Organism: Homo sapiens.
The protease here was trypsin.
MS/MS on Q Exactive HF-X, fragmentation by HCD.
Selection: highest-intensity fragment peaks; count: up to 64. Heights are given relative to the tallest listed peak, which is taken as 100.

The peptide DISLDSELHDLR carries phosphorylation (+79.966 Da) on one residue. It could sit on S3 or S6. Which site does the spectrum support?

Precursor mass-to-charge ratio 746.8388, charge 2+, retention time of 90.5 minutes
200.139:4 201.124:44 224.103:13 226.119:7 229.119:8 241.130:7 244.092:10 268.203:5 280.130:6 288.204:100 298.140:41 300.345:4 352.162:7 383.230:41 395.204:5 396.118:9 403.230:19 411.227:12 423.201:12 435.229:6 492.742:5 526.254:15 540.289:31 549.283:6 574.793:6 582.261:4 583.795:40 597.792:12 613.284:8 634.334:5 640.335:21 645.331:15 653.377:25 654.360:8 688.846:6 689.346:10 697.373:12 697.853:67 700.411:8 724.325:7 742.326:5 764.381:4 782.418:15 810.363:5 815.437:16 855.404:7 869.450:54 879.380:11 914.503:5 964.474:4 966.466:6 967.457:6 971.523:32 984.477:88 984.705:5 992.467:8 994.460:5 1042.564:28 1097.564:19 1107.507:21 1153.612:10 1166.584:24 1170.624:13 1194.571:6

When tested against y7 at 869.450, y8 at 984.477 and y9 at 1097.564, the placement at S3 holds and the placement at S6 does not. The modification is located at S3, i.e. DIS[Phospho]LDSELHDLR.

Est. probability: 99%
Annotated peaks: 288.204 y2, 984.477 y8, 697.853 precursor-H3PO4++, 869.450 y7, 201.124 a2, 298.140 b3-H3PO4, 583.795 y10-H3PO4++, 540.289 y4, 653.377 y5, 1166.584 y10-H3PO4, 1107.507 b10-H3PO4, 640.335 y11-H3PO4++, 1097.564 y9, 403.230 y3, 526.254 b5-H3PO4, 782.418 y6, 411.227 b4-H3PO4, 396.118 b3, 613.284 b6-H3PO4, 229.119 b2, 992.467 b9-H3PO4, 855.404 b8-H3PO4, 435.229 y7++, 966.466 y8-H2O, 967.457 y8-NH3, 549.283 y9++, 742.326 b7-H3PO4, 492.742 y8++